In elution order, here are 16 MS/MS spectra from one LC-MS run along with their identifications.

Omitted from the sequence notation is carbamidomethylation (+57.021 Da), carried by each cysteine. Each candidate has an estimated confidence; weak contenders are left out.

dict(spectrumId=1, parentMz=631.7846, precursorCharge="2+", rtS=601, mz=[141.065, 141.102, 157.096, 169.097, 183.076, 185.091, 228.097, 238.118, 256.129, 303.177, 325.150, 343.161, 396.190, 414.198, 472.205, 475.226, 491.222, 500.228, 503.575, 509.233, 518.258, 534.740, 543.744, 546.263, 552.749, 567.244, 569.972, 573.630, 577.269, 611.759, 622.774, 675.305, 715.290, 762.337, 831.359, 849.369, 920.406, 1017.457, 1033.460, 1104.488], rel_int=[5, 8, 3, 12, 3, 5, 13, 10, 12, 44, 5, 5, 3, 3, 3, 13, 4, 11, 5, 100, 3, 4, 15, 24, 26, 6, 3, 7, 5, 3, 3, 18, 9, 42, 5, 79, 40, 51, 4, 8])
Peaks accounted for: 303.177 is y_2, 475.226 is y_4, 546.263 is y_5, 675.305 is y_6, 762.337 is y_7, 849.369 is y_8, 920.406 is y_9, 1017.457 is y_10, 509.233 is y_10(2+), 1104.488 is y_11, 552.749 is y_11(2+), 343.161 is b_4, 414.198 is b_5, 831.359 is y_8-H2O, 500.228 is y_10-H2O(2+), 543.744 is y_11-H2O(2+), 141.065 is b_2-H2O, 228.097 is b_3-H2O, 325.150 is b_4-H2O, 396.190 is b_5-H2O, 622.774 is prec-H2O(2+), 141.102 is int. PA-CO, 157.096 is int. SP-CO, 169.097 is int. PA, 185.091 is int. SP, 238.118 is int. SPA-H2O, 256.129 is int. SPA, 472.205 is int. PASSE
Proposed peptide: GTSPASSEAGDQR [99%]
Chemical formula: C48H79N17O23
Calculated monoisotopic mass: 1261.5535 Da
Precursor error: +0.9 ppm
Share of listed intensity explained: 91%
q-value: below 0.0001
Source protein: Calcium-dependent protein kinase 1 (CDPK2A, S8F5F3)
Organism: Toxoplasma gondii
Order not shown by the fragments: G1-T2, G10-D11, Q12-R13

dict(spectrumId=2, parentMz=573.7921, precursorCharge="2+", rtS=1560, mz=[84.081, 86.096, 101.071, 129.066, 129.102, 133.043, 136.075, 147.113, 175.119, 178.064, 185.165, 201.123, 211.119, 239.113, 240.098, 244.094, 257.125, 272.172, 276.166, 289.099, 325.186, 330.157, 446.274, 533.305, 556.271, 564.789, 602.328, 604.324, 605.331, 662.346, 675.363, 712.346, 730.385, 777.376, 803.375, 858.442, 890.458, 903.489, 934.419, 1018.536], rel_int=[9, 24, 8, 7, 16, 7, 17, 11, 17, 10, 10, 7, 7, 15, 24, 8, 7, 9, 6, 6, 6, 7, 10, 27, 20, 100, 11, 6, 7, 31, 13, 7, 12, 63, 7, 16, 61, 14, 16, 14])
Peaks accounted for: 175.119 is y_1, 276.166 is y_2, 446.274 is y_4, 533.305 is y_5, 662.346 is y_6, 777.376 is y_7, 890.458 is y_8, 257.125 is b_2, 239.113 is b_2-H2O, 240.098 is b_2-NH3, 101.071 is a_1, 564.789 is prec-H2O(2+), 86.096 is imm L/I
Proposed peptide: QQIDESGLTR [99%]
Chemical formula: C46H79N15O19
Calculated monoisotopic mass: 1145.5677 Da
Precursor error: +1.7 ppm
Share of listed intensity explained: 58%
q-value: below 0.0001
Source protein: Phospholipase/carboxylesterase (TGME49_254690, S8FDB7)
Organism: Toxoplasma gondii
Order not shown by the fragments: G7-L8

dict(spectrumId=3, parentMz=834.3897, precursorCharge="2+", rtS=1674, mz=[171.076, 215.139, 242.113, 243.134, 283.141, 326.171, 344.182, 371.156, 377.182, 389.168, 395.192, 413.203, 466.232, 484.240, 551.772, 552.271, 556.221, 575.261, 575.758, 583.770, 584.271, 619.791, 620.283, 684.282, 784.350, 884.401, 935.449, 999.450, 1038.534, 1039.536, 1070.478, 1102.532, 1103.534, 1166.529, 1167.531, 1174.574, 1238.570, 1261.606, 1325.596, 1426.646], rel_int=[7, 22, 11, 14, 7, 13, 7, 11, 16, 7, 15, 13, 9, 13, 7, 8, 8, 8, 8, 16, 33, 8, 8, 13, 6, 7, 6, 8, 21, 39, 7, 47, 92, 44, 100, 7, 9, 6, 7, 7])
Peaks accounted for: 556.221 is y_4, 684.282 is y_5, 884.401 is y_7, 1166.529 is y_10, 583.770 is y_10(2+), 243.134 is b_2, 344.182 is b_3, 620.283 is y_5-CH4SO, 1102.532 is y_10-CH4SO, 551.772 is y_10-CH4SO(2+), 575.261 is y_10-NH3(2+), 326.171 is b_3-H2O, 413.203 is b_4-H2O, 484.240 is b_5-H2O, 215.139 is a_2, 283.141 is int. PAN, 552.271 is y_10-CH4SO(2+) isotope, 575.758 is y_10-NH3(2+) isotope
Proposed peptide: EITSAPANTVQSM[Oxidation]M[Oxidation]R [90%]
Chemical formula: C66H114N20O26S2
Calculated monoisotopic mass: 1666.7655 Da
Precursor error: -0.4 ppm
Share of listed intensity explained: 38%
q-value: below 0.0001
Source protein: Rhoptry metalloprotease toxolysin TLN1 (TLN1, S8G9G0)
Organism: Toxoplasma gondii
Order not shown by the fragments: E1-I2, S4-A5, P6-N8, T9-V10, S12-R15

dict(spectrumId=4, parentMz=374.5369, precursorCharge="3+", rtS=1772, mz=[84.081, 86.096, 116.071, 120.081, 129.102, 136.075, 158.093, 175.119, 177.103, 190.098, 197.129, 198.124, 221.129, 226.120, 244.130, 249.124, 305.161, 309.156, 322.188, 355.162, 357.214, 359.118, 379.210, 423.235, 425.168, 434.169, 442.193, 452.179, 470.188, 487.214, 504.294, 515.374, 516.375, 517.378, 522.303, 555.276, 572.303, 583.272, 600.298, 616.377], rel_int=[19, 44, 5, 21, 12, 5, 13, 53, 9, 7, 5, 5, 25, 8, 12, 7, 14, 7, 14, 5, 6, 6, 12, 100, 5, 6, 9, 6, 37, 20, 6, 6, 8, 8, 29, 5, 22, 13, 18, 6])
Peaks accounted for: 175.119 is y_1, 322.188 is y_2, 423.235 is y_3, 522.303 is y_4, 244.130 is b_2, 487.214 is b_4, 600.298 is b_5, 158.093 is y_1-NH3, 305.161 is y_2-NH3, 504.294 is y_4-H2O, 226.120 is b_2-H2O, 355.162 is b_3-H2O, 470.188 is b_4-NH3, 583.272 is b_5-NH3, 572.303 is a_5, 221.129 is int. TF-CO, 249.124 is int. TF, 359.118 is int. DEN, 84.081 is imm K-NH3, 86.096 is imm L/I, 120.081 is imm F
Proposed peptide: KDENIVTFR [99%]
Chemical formula: C49H80N14O16
Calculated monoisotopic mass: 1120.5877 Da
Precursor error: +1.1 ppm
Share of listed intensity explained: 79%
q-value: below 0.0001
Source protein: isoleucine--tRNA ligase (TGME49_207640, S8FC74)
Organism: Toxoplasma gondii
Order not shown by the fragments: K1-D2, E3-N4

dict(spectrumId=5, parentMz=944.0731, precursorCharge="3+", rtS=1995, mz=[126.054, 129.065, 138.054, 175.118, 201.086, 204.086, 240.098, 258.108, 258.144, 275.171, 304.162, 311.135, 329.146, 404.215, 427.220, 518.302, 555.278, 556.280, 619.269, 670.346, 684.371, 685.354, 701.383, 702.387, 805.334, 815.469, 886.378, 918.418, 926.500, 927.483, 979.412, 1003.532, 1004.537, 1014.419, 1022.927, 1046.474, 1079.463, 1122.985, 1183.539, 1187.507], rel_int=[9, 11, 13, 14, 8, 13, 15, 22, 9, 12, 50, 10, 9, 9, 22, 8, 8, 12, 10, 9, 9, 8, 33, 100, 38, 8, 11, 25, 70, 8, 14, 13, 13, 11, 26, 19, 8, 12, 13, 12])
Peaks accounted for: 175.118 is y_1, 304.162 is y_2, 619.269 is y_5, 805.334 is y_7, 918.418 is y_8, 1046.474 is y_9, 1183.539 is y_10, 886.378 is y_16(2+), 979.412 is y_18(2+), 1022.927 is y_19(2+), 1079.463 is y_20(2+), 1122.985 is y_21(2+), 1187.507 is y_22(2+), 129.065 is b_2, 258.108 is b_3, 1014.419 is y_19-NH3(2+), 240.098 is b_3-H2O, 201.086 is int. AE, 258.144 is int. ISG, 311.135 is int. AEQ-H2O, 329.146 is int. AEQ
Proposed peptide: GAEQAESISGEGENSSNHQIGEEADER [98%]
Chemical formula: C110H172N36O52
Calculated monoisotopic mass: 2829.1921 Da
Precursor error: +1.9 ppm
Share of listed intensity explained: 48%
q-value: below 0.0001
Source protein: Uncharacterized protein (TGME49_209500, S8GKG9)
Organism: Toxoplasma gondii
Order not shown by the fragments: G1-A2, Q4-A5, G10-E11, G12-N17, G21-E22, E23-D25

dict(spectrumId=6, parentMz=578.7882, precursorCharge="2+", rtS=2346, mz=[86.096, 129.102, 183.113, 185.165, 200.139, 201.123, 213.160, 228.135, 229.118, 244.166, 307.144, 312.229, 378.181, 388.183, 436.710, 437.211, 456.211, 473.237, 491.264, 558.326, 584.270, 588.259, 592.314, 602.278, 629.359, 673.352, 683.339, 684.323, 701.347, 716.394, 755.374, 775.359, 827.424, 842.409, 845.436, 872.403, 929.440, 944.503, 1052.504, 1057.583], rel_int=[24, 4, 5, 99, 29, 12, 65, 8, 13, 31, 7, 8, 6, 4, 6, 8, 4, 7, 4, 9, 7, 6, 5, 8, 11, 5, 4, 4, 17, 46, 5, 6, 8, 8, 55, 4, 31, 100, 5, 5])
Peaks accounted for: 307.144 is y_2, 378.181 is y_3, 491.264 is y_4, 592.314 is y_5, 755.374 is y_6, 842.409 is y_7, 929.440 is y_8, 228.135 is b_2, 129.102 is y_1-H2O, 200.139 is a_2, 86.096 is imm L/I
Proposed peptide: NLSSYTLACK [99%]
Chemical formula: C49H81N13O17S
Calculated monoisotopic mass: 1155.5594 Da
Precursor error: +2.1 ppm
Share of listed intensity explained: 19%
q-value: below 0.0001
Source protein: FUN14 family protein (TGME49_311680, A0A125YM24)
Organism: Toxoplasma gondii
Order not shown by the fragments: N1-L2, C9-K10

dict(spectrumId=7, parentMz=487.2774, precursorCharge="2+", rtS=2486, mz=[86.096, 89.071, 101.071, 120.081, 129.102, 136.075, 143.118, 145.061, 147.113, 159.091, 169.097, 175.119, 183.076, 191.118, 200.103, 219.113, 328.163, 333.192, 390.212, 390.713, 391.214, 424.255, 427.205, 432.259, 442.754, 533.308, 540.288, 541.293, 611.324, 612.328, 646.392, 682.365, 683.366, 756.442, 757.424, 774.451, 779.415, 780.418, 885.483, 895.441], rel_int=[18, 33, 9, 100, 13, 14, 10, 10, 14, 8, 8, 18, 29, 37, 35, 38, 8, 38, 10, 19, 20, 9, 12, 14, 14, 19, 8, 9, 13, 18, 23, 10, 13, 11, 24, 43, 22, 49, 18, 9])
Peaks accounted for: 147.113 is y_1, 333.192 is y_2, 432.259 is y_3, 533.308 is y_4, 646.392 is y_5, 774.451 is y_6, 200.103 is b_2, 328.163 is b_3, 129.102 is y_1-H2O, 756.442 is y_6-H2O, 757.424 is y_6-NH3, 885.483 is y_7-NH3, 442.754 is y_7-H2O(2+), 183.076 is b_2-NH3, 86.096 is imm L/I, 101.071 is imm Q, 159.091 is imm W
Proposed peptide: AQQLTVWK [99%]
Chemical formula: C45H72N12O12
Calculated monoisotopic mass: 972.5393 Da
Precursor error: +1.0 ppm
Share of listed intensity explained: 41%
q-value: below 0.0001
Source protein: Hexose transporter 1 (GT1, Q8MUM2)
Organism: Toxoplasma gondii
Order not shown by the fragments: A1-Q2
Apparently also in the isolation window: FAVSGTDPAALHDR [z=3] - 175.119 is y_1, 219.113 is b_2, 427.205 is y_3, 540.288 is y_4, 611.324 is y_5, 682.365 is y_6, 779.415 is y_7

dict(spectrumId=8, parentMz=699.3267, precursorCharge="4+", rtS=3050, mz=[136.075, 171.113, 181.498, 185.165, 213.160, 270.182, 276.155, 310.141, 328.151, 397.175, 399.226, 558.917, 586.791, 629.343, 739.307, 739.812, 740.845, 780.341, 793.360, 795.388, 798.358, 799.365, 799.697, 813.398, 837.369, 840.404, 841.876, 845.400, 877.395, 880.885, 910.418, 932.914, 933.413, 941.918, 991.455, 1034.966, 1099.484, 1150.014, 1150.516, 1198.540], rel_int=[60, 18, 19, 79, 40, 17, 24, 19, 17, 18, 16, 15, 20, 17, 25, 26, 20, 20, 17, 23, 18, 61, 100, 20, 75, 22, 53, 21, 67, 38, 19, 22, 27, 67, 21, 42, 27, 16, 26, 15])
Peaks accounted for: 276.155 is y_2, 780.341 is y_6, 740.845 is y_12(2+), 798.358 is y_13(2+), 841.876 is y_14(2+), 877.395 is y_15(2+), 941.918 is y_16(2+), 991.455 is y_17(2+), 1034.966 is y_18(2+), 1099.484 is y_19(2+), 1150.014 is y_20(2+), 1198.540 is y_21(2+), 799.365 is y_21(3+), 213.160 is b_2, 270.182 is b_3, 399.226 is b_4, 813.398 is b_8, 845.400 is y_15-CH4SO(2+), 932.914 is y_16-H2O(2+), 933.413 is y_16-NH3(2+), 795.388 is b_8-H2O, 185.165 is a_2, 171.113 is int. LG, 310.141 is int. EPT-H2O, 328.151 is int. EPT, 799.697 is y_21(3+) isotope, 1150.516 is y_20(2+) isotope
Proposed peptide: VLGEPTESVEASDAEDEKKLEM[Oxidation]DEK [99%]
Chemical formula: C115H188N28O50S
Calculated monoisotopic mass: 2793.2750 Da
Precursor error: +1.0 ppm
Share of listed intensity explained: 71%
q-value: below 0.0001
Source protein: transaldolase (TGME49_229360, S8F088)
Organism: Toxoplasma gondii
Order not shown by the fragments: V1-L2, A14-K19, L20-D23, E24-K25

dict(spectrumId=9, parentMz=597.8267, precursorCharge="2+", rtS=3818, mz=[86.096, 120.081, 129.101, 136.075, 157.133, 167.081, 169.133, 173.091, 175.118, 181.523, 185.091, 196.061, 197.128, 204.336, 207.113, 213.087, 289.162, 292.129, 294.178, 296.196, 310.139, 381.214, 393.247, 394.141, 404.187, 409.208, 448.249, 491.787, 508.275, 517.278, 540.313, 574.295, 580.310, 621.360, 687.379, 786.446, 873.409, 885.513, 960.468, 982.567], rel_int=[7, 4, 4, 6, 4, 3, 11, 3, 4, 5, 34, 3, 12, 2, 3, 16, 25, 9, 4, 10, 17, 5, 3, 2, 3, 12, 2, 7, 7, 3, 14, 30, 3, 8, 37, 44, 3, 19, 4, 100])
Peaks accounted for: 175.118 is y_1, 289.162 is y_2, 404.187 is y_3, 517.278 is y_4, 574.295 is y_5, 687.379 is y_6, 786.446 is y_7, 885.513 is y_8, 982.567 is y_9, 491.787 is y_9(2+), 540.313 is y_10(2+), 213.087 is b_2, 310.139 is b_3, 409.208 is b_4, 508.275 is b_5, 621.360 is b_6, 292.129 is b_3-H2O, 185.091 is a_2, 381.214 is a_4, 169.133 is int. PV-CO, 197.128 is int. PV, 296.196 is int. PVV, 393.247 is int. PPVV, 86.096 is imm L/I
Proposed peptide: DPPVVLGIDNR [99%]
Chemical formula: C52H87N15O17
Calculated monoisotopic mass: 1193.6404 Da
Precursor error: -1.3 ppm
Share of listed intensity explained: 89%
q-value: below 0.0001
Source protein: K Homology domain-containing protein (TGME49_241170, S8FAG1)
Organism: Toxoplasma gondii
Order not shown by the fragments: none

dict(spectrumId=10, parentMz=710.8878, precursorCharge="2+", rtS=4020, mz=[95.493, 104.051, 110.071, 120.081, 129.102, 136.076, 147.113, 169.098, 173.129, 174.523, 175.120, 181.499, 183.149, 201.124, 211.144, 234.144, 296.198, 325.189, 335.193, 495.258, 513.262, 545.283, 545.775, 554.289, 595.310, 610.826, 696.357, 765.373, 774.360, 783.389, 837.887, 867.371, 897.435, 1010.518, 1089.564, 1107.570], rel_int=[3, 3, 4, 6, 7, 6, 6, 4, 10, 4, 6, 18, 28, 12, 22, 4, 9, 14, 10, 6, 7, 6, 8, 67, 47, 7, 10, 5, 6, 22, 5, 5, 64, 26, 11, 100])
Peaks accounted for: 147.113 is y_1, 234.144 is y_2, 335.193 is y_3, 595.310 is y_5, 696.357 is y_6, 783.389 is y_7, 897.435 is y_8, 1010.518 is y_9, 1107.570 is y_10, 554.289 is y_10(2+), 610.826 is y_11(2+), 201.124 is b_2, 129.102 is y_1-H2O, 765.373 is y_7-H2O, 1089.564 is y_10-H2O, 545.283 is y_10-H2O(2+), 545.775 is y_10-NH3(2+), 296.198 is b_3-H2O, 173.129 is a_2, 183.149 is int. IP-CO, 211.144 is int. IP, 325.189 is int. PLN, 136.076 is imm Y
Proposed peptide: LSIPLNSTPYTSK [99%]
Chemical formula: C64H105N15O21
Calculated monoisotopic mass: 1419.7609 Da
Precursor error: +0.1 ppm
Share of listed intensity explained: 87%
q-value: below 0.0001
Source protein: RNA helicase (TGME49_233520, A0A125YS58)
Organism: Toxoplasma gondii
Order not shown by the fragments: L1-S2, P9-Y10

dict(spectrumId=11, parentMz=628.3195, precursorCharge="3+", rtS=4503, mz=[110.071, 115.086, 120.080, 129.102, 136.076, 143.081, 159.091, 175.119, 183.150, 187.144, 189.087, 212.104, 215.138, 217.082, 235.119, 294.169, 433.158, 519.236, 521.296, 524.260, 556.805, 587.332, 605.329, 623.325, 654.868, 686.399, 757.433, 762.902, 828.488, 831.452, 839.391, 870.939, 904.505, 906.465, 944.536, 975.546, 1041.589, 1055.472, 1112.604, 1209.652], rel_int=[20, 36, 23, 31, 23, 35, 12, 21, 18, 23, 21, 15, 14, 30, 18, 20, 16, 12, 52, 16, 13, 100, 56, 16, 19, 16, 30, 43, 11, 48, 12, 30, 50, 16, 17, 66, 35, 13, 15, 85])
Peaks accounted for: 175.119 is y_1, 587.332 is y_5, 294.169 is y_5(2+), 686.399 is y_6, 757.433 is y_7, 904.505 is y_8, 975.546 is y_9, 1112.604 is y_10, 556.805 is y_10(2+), 1209.652 is y_11, 605.329 is y_11(2+), 654.868 is y_12(2+), 762.902 is y_14(2+), 870.939 is y_16(2+), 906.465 is y_17(2+), 143.081 is b_2, 212.104 is b_3-H2O, 115.086 is a_2, 189.087 is int. SE-CO, 217.082 is int. SE, 235.119 is int. PH, 433.158 is int. SETD, 524.260 is int. PHAFA, 110.071 is imm H, 120.080 is imm F
Proposed peptide: AASETDVPHAFAVPFPAR [99%]
Chemical formula: C86H127N23O25
Calculated monoisotopic mass: 1881.9373 Da
Precursor error: -0.4 ppm
Share of listed intensity explained: 71%
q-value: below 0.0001
Source protein: Uncharacterized protein (TGME49_255300, S8F6K4)
Organism: Toxoplasma gondii
Order not shown by the fragments: S3-E4, T5-D6, P14-A17

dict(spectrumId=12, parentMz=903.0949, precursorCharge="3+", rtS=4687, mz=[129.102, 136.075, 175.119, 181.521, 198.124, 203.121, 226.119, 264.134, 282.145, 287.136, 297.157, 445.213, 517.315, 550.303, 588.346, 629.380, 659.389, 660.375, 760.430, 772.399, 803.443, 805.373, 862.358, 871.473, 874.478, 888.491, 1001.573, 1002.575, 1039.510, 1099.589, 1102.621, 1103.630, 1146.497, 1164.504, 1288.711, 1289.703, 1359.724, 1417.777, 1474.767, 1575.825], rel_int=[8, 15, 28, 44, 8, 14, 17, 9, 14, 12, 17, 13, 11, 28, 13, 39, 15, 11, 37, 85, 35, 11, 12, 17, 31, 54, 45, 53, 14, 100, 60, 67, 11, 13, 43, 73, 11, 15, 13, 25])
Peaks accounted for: 175.119 is y_1, 629.380 is y_5, 803.443 is y_7, 874.478 is y_8, 1099.589 is y_10, 550.303 is y_10(2+), 772.399 is y_14(2+), 862.358 is b_8, 1164.504 is b_11, 264.134 is int. PPS-H2O, 282.145 is int. PPS, 287.136 is int. QAS, 297.157 is int. PQA, 136.075 is imm Y
Proposed peptide: LMGETSQDSSQPPSYPQASSPPFLR [90%]
Chemical formula: C117H179N31O41S
Calculated monoisotopic mass: 2706.2595 Da
Precursor error: +1.2 ppm
Share of listed intensity explained: 38%
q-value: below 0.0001
Source protein: Uncharacterized protein (TGME49_258970, S8F418)
Organism: Toxoplasma gondii
Order not shown by the fragments: L1-D8, S9-Q11, P12-Y15, P16-Q17, P21-L24
Apparently also in the isolation window: VMTGGAWTLQTAAAATVR [z=2] - 588.346 is y_6, 659.389 is y_7, 760.430 is y_8, 888.491 is y_9, 1001.573 is y_10, 1102.621 is y_11, 1288.711 is y_12

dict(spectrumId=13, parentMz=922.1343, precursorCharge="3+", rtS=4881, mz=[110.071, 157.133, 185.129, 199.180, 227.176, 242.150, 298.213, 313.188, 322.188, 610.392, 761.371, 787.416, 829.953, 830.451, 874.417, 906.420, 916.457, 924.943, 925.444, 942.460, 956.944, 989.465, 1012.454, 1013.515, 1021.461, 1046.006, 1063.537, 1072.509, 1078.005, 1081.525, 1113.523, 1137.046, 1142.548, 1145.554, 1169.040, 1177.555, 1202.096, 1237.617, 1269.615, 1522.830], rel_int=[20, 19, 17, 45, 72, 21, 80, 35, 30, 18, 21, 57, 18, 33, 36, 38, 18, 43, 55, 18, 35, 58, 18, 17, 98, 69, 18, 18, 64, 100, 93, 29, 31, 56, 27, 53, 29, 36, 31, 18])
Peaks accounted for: 906.420 is y_15(2+), 956.944 is y_16(2+), 1021.461 is y_17(2+), 1078.005 is y_18(2+), 1113.523 is y_19(2+), 1177.555 is y_20(2+), 1269.615 is y_22(2+), 227.176 is b_2, 298.213 is b_3, 610.392 is b_6, 874.417 is y_15-CH4SO(2+), 924.943 is y_16-CH4SO(2+), 989.465 is y_17-CH4SO(2+), 1012.454 is y_17-H2O(2+), 1046.006 is y_18-CH4SO(2+), 1081.525 is y_19-CH4SO(2+), 1145.554 is y_20-CH4SO(2+), 1169.040 is y_20-NH3(2+), 1237.617 is y_22-CH4SO(2+), 1072.509 is b_18-NH3(2+), 199.180 is a_2, 916.457 is prec-NH3(3+), 157.133 is int. LA-CO, 185.129 is int. LA, 242.150 is int. LQ, 313.188 is int. ALQ, 925.444 is y_16-CH4SO(2+) isotope
Proposed peptide: LLALQAIETPEYREM[Oxidation]EEQLSAASR [90%]
Chemical formula: C118H194N32O42S
Calculated monoisotopic mass: 2763.3749 Da
Precursor error: +2.2 ppm
Share of listed intensity explained: 79%
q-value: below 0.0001
Order not shown by the fragments: P10-R24

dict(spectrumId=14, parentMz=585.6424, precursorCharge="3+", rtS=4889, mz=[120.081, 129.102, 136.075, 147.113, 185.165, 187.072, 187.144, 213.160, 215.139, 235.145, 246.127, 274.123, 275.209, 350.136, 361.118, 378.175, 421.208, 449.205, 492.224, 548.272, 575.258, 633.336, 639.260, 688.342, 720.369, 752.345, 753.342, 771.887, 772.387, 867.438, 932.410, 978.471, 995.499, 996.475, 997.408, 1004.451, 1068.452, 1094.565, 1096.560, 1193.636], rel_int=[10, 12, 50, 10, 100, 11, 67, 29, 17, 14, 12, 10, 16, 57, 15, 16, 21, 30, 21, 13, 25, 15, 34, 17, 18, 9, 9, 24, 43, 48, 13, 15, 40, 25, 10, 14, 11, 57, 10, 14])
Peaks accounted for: 147.113 is y_1, 275.209 is y_2, 633.336 is y_5, 720.369 is y_6, 867.438 is y_7, 995.499 is y_8, 1094.565 is y_9, 1193.636 is y_10, 771.887 is y_13(2+), 213.160 is b_2, 129.102 is y_1-H2O, 978.471 is y_8-NH3, 185.165 is a_2, 187.072 is int. AD, 350.136 is int. ADY, 449.205 is int. VADY, 120.081 is imm F, 136.075 is imm Y, 772.387 is y_13(2+) isotope
Proposed peptide: LVADYVVQFSWGDKK [99%]
Chemical formula: C83H123N19O23
Calculated monoisotopic mass: 1753.9039 Da
Precursor error: +0.8 ppm
Share of listed intensity explained: 61%
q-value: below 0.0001
Source protein: Sortilin, putative (TGME49_290160, S8F3E1)
Organism: Toxoplasma gondii
Order not shown by the fragments: L1-V2, A3-Y5, W11-D13

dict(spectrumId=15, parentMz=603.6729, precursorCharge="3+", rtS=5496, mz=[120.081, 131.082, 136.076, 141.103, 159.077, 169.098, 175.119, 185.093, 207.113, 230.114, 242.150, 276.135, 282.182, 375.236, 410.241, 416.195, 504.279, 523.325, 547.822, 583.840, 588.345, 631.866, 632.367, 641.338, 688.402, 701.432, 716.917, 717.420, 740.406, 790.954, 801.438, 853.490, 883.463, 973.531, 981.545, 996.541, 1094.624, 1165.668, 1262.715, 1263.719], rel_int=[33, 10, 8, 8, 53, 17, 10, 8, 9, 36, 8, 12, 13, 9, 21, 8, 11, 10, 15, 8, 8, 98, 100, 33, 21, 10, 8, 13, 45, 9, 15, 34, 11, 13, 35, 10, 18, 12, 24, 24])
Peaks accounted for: 175.119 is y_1, 375.236 is y_3, 504.279 is y_4, 641.338 is y_5, 740.406 is y_6, 853.490 is y_7, 981.545 is y_8, 1094.624 is y_9, 547.822 is y_9(2+), 1165.668 is y_10, 1262.715 is y_11, 631.866 is y_11(2+), 688.402 is y_12(2+), 716.917 is y_13(2+), 159.077 is b_2, 230.114 is b_3, 416.195 is b_5-H2O, 131.082 is a_2, 141.103 is int. PA-CO, 169.098 is int. PA, 242.150 is int. LQ, 276.135 is int. GAF, 282.182 is int. LPA, 410.241 is int. PALQ, 523.325 is int. PALQI, 120.081 is imm F, 632.367 is y_11(2+) isotope, 717.420 is y_13(2+) isotope, 1263.719 is y_11 isotope
Proposed peptide: TGAFGLPALQIVHESLR [99%]
Chemical formula: C82H133N23O23
Calculated monoisotopic mass: 1807.9945 Da
Precursor error: +1.3 ppm
Share of listed intensity explained: 87%
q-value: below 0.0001
Source protein: DEAD box protein 1 (TGME49_207430, S8FF75)
Organism: Toxoplasma gondii
Order not shown by the fragments: T1-G2, S15-L16

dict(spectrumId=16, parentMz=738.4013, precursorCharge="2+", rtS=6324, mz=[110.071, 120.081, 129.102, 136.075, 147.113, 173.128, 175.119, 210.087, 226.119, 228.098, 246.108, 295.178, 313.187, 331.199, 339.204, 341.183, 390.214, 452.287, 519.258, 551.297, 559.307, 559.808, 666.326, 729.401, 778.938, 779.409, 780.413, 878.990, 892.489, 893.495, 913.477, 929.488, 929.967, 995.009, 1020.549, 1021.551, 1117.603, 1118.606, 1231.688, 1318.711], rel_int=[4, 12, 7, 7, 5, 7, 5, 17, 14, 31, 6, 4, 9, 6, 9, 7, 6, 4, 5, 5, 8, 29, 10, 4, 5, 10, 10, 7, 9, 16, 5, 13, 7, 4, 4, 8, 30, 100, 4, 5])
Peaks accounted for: 147.113 is y_1, 390.214 is y_3, 519.258 is y_4, 666.326 is y_5, 779.409 is y_6, 892.489 is y_7, 1020.549 is y_8, 1117.603 is y_9, 559.307 is y_9(2+), 246.108 is b_3, 129.102 is y_1-H2O, 228.098 is b_3-H2O, 341.183 is b_4-H2O, 729.401 is prec-H2O(2+), 339.204 is int. LPQ, 452.287 is int. LPQL, 120.081 is imm F
Proposed peptide: GTSLPQLLFEGWK [99%]
Chemical formula: C70H106N16O19
Calculated monoisotopic mass: 1474.7820 Da
Precursor error: +4.1 ppm
Share of listed intensity explained: 37%
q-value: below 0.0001
Source protein: DNA topoisomerase (ATP-hydrolyzing) (TGME49_221330, S8GTS7)
Organism: Toxoplasma gondii
Order not shown by the fragments: G1-S3, G11-W12

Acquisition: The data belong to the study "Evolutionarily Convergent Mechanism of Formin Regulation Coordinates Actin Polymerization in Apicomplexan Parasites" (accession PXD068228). Sample organism: Toxoplasma gondii ME49. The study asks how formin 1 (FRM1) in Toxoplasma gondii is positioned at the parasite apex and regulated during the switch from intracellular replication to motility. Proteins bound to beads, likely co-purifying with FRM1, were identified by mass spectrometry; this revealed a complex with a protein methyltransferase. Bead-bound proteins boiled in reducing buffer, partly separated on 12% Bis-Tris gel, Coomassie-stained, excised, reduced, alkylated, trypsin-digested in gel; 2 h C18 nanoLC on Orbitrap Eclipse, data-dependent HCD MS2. Proteins were proteolysed with trypsin. MS instrument: Orbitrap Eclipse.